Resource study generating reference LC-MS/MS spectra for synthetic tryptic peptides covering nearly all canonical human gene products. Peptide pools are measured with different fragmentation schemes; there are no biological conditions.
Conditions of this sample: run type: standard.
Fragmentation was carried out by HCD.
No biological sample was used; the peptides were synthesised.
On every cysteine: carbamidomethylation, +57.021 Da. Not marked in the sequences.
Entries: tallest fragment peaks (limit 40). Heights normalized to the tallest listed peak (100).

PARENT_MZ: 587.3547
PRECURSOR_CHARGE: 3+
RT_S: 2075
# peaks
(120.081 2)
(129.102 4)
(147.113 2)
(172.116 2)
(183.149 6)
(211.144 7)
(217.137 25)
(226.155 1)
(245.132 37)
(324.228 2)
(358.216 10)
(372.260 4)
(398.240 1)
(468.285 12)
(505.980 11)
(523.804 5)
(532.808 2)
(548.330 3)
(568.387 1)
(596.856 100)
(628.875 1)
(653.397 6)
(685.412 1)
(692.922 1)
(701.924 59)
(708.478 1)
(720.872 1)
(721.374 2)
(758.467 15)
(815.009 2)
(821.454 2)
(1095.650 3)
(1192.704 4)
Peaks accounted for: 147.113 y1 +K; 372.260 y3 +PK; 568.387 y5 +PV; 1095.650 y10; 548.330 y10++; 1192.704 y11 +P; 596.856 y11++; 653.397 y12++ +L; 701.924 y13++ +P; 468.285 y13+++; 758.467 y14++ +L; 505.980 y14+++; 815.009 y15++ +L; 245.132 b2 +ML; 358.216 b3 +L; 129.102 y1-H2O; 692.922 y13-H2O++; 217.137 a2; 183.149 internal-LP-CO; 211.144 internal-LP; 226.155 internal-KP; 324.228 internal-LLP
Best match: MLLPLPPQSSKPVPKK
Est. probability: 99%
Not ruled out: n/a
Modified residues: none | Formula: C82H142N20O20S | Theoretical neutral mass: 1759.0430 Da | Intensity explained: 94% | Neutral mass: 1759.042 Da